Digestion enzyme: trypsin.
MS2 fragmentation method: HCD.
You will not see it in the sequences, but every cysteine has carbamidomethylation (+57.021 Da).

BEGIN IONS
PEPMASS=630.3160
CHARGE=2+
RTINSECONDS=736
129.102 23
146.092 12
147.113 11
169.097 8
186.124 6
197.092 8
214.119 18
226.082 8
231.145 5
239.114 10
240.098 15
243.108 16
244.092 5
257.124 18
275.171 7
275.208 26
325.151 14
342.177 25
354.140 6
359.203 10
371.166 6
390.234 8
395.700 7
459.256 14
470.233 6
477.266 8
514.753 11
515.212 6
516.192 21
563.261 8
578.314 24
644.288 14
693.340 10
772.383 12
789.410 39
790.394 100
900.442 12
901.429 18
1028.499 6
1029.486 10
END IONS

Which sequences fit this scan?
VNQQPN[Deamidated]TSDKK, confident

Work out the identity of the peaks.
129.10: y1-18; 147.11: y1; 186.12: a2; 197.09: b2-17; 214.12: b2; 243.11: NQ internal; 257.12: QQ internal; 275.21: y2; 325.15: b3-17; 342.18: b3; 371.17: NQQ internal; 390.23: y3; 395.70: y7^2; 459.26: y4-18; 470.23: b4; 477.27: y4; 514.75: y9-18^2; 516.19: PN[Deamidated]TSD internal; 578.31: y5; 644.29: PN[Deamidated]TSDK internal; 693.34: y6; 772.38: y7-18; 790.39: y7; 900.44: y8-18; 901.43: y8-17; 1028.50: y9-18; 1029.49: y9-17

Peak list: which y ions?
y1, y2, y3, y4, y5, y6 and y7.

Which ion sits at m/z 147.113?
m/z 147.113 is identified as y1, representing the last residue (K), charge 1+.

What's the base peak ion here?
m/z 790.394 is assigned as y7, that is, the last 7 residues (PNTSDKK), charge 1+.